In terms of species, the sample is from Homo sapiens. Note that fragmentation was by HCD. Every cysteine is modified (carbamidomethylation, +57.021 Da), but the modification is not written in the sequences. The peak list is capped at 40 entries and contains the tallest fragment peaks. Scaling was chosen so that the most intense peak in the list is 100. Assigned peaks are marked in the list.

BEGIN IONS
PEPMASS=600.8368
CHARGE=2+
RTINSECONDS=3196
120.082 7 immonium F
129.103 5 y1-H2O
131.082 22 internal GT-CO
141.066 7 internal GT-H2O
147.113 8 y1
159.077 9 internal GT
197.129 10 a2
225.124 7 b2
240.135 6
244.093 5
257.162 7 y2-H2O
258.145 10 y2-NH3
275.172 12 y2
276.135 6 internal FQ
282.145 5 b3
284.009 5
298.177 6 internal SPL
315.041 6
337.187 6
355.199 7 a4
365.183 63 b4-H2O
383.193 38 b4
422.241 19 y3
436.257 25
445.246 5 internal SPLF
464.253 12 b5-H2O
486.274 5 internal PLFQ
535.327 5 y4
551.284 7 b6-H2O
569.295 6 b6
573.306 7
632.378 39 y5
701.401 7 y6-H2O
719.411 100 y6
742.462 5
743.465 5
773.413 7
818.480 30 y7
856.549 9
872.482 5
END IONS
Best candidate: [-17.0265]-QIGTVSPLFQK, 99%
Modifications: cyclisation to pyroglutamate on the N-terminus; Elemental formula: C56H89N13O16; Mass error: +3.3 ppm; Explained intensity: 83%; Bonds covered: 9 of 10; Source protein: Methionine--tRNA ligase, cytoplasmic (MARS1, P56192); Residues: 794-804; Species: Homo sapiens; Neutral mass: 1199.659 Da; Stretches of unproven order: Q1-I2